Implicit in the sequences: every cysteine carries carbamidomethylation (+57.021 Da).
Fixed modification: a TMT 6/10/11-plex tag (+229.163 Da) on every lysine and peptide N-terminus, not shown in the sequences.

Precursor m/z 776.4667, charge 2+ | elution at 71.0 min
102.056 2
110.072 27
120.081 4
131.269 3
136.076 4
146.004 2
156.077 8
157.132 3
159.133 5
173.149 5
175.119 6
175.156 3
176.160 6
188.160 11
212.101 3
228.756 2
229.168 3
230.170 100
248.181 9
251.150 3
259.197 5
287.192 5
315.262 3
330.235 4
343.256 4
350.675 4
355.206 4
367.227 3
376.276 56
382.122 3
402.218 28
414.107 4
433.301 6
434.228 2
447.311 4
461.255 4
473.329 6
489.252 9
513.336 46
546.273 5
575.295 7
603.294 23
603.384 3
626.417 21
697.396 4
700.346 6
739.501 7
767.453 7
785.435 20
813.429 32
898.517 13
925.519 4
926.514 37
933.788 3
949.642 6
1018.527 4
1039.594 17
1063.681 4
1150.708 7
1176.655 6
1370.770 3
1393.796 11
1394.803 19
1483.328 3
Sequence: GDSGGPLIIHK, probability 0.99
Modified residues: only the fixed ones; Formula: C64[13C]8H120N16[15N]2O19; Precursor error: +0.1 ppm; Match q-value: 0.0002; Protein match: Complement factor B (CFB, A0A8C0RS56); Taxon: Canis lupus; Precursor neutral mass: 1550.919 Da; Residues the ladder does not order: none
Peaks accounted for:
102.056 2 ?
110.072 27 imm. H
120.081 4 ?
131.269 3 ?
136.076 4 ?
146.004 2 ?
156.077 8 ?
157.132 3 ?
159.133 5 ?
173.149 5 ?
175.119 6 ?
175.156 3 ?
176.160 6 ?
188.160 11 ?
212.101 3 internal GGP
228.756 2 ?
229.168 3 ?
230.170 100 tag ion
248.181 9 ?
251.150 3 internal IH
259.197 5 a_1
287.192 5 b_1
315.262 3 ?
330.235 4 ?
343.256 4 ?
350.675 4 ?
355.206 4 ?
367.227 3 ?
376.276 56 y_1
382.122 3 ?
402.218 28 b_2
414.107 4 ?
433.301 6 ?
434.228 2 ?
447.311 4 ?
461.255 4 a_3
473.329 6 ?
489.252 9 b_3
513.336 46 y_2
546.273 5 b_4
575.295 7 a_5
603.294 23 b_5
603.384 3 ?
626.417 21 y_3
697.396 4 ?
700.346 6 b_6
739.501 7 y_4
767.453 7 precursor-18^2
785.435 20 a_7
813.429 32 b_7
898.517 13 a_8
925.519 4 ?
926.514 37 b_8
933.788 3 ?
949.642 6 y_6
1018.527 4 ?
1039.594 17 b_9
1063.681 4 y_8
1150.708 7 y_9
1176.655 6 b_10
1370.770 3 ?
1393.796 11 ?
1394.803 19 ?
1483.328 3 ?

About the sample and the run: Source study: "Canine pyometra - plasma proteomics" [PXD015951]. The sample was obtained from Canis lupus familiaris. Plasma proteome profiles of dogs with pyometra, a uterine inflammatory disease from secondary bacterial infection, were compared with clinically healthy dogs. Six healthy and six affected bitches were analysed with TMT sixplex labelling, with a pooled internal standard in each set. Protease for the digest: trypsin. Analysis was carried out on Q Exactive Plus.